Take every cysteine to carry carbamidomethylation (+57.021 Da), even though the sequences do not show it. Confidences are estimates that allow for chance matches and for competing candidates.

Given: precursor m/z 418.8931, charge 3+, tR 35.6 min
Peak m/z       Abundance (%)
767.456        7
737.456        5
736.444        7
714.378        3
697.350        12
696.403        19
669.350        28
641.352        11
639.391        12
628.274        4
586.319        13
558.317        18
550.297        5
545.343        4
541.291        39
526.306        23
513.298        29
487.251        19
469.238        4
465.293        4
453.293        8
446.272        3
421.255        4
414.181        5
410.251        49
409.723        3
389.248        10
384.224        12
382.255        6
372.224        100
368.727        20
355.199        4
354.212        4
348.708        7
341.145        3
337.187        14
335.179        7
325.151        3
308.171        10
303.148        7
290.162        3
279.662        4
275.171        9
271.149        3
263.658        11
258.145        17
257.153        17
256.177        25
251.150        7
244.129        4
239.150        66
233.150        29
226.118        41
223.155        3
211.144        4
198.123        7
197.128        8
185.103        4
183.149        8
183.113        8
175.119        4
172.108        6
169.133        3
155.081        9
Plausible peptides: {"VRPGMQVDPQK": "99%"}
Elemental formula: C53H91N17O16S
Theoretical neutral mass: 1253.6550 Da
From protein: Resistance-Nodulation-Cell Division (RND) multidrug efflux membrane fusion protein MexE (mexE, Q9I0Y9)
Location: 363-373
Taxon: Pseudomonas aeruginosa
Precursor neutral mass: 1253.657 Da
Matched peaks: PG internal (155.081); PQ-CO internal (198.123); PQ internal (226.118); b2-NH3 (239.150); y4 2+ (244.129); b2 (256.177); y2-NH3 (258.145); b5 2+ (271.149); y2 (275.171); b6 2+ (335.179); DPQ internal (341.145); y3-H2O (354.212); y3-NH3 (355.199); y3 (372.224); a4 (382.255); b4 (410.251); PGMQ internal (414.181); y4-H2O (469.238); y4 (487.251); a5 (513.298); b5 (541.291); y5 (586.319); PGMQVD internal (628.274); a6 (641.352); b6 (669.350); y6-NH3 (697.350); y6 (714.378)
Likely co-fragmented peptide: VPLHTLR [z=2] - y1 (175.119); b2 (197.128); y3 (389.248); y4 (526.306); y5 (639.391); y6 (736.444)

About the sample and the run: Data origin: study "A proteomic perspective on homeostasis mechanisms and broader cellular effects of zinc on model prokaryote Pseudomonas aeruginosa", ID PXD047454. In terms of species, the sample is from Pseudomonas aeruginosa PAO1. Recorded for this sample: material: cells; medium: M9 minimal medium; time: 16 h (mid-log phase). Peptides were generated by digestion with trypsin. For these measurements the instrument was Q Exactive.